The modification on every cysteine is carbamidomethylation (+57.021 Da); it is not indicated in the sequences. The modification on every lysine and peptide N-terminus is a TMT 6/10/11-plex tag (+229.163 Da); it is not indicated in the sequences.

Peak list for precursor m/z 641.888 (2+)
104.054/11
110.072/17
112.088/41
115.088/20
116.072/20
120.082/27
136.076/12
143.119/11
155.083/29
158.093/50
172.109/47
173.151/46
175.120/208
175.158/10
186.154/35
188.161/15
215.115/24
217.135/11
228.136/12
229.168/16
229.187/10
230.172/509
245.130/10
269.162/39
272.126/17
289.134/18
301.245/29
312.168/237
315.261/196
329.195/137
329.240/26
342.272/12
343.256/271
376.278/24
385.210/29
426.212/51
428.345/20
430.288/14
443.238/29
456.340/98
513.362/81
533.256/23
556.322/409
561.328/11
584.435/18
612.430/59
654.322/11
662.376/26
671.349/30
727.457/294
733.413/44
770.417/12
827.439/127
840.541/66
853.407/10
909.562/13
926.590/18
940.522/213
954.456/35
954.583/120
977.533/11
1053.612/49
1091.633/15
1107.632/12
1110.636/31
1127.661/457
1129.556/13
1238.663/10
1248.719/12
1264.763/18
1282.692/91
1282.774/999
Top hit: IIGVDLNPGR (confident)
Matched intensity: 77%
Bond coverage: 8 of 9
Protein's organism: Cupriavidus necator
Observed mass: 1281.761 Da
Annotation: y1 = 175.120 | y3 = 329.195 | y4 = 443.238 | y5 = 556.322 | y6 = 671.349 | y7 = 770.417 | y8 = 827.439 | y9 = 940.522 | b1 = 343.256 | b2 = 456.340 | b3 = 513.362 | b4 = 612.430 | b5 = 727.457 | b6 = 840.541 | b7 = 954.583 | y1-17 = 158.093 | y2-17 = 215.115 | y3-17 = 312.168 | y4-17 = 426.212 | y6-17 = 654.322 | b9-17 = 1091.633 | a1 = 315.261 | a2 = 428.345 | a4 = 584.435 | a7 = 926.590 | p = 1282.774 | int PG = 155.083 | int LN = 228.136 | int GVD = 272.126 | int IGVD = 385.210 | imm. R-17 = 112.088 | intact tag = 230.172

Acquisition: Species of origin: Cupriavidus necator H16. Experimental condition: strain: H16; material: cells. Digested with trypsin. MS used: Q Exactive. The software merged each recognised isotope cluster into one peak at charge 1.